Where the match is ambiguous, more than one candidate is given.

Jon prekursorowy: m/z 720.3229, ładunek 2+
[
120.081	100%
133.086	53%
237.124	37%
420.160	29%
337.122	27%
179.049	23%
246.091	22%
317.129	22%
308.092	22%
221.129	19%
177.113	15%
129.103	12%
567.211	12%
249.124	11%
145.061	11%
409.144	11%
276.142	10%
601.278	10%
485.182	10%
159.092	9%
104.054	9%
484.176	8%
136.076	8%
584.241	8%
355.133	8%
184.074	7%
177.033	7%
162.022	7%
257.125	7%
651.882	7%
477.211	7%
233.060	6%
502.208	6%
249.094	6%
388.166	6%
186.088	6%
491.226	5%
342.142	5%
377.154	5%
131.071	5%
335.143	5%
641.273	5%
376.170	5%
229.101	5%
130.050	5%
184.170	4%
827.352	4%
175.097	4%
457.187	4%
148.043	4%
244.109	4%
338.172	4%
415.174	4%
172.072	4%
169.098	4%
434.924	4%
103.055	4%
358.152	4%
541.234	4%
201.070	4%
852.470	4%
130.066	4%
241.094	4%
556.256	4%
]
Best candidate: MNAANVGWNGSTFA
Match confidence: confident, 99%
Other contenders: none
Elemental formula: C62H90N18O20S
Monoisotopic mass: 1438.6299 Da
Share of listed intensity explained: 37%
Bonds covered: 7 of 13
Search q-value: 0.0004
From protein: Macrophage migration inhibitory factor (Mif, P34884)
Location: 102-115
Precursor neutral mass: 1438.631 Da
Stretches of unproven order: M1-N2, G7-S11, F13-A14
Labelled peaks:
immonium M: 104.054
immonium F: 120.081
immonium W: 159.092
y2: 237.124
b2: 246.091
int NAA: 257.125
b3: 317.129
y3: 338.172
int GWN: 358.152
b4: 388.166
int GWNG: 415.174
b5-NH3: 485.182
b5: 502.208
b6: 601.278
b7-NH3: 641.273
b8-NH3: 827.352

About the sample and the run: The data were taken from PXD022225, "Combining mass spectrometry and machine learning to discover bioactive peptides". Sample origin: Mus musculus. Protease: none. Fragmentation = HCD.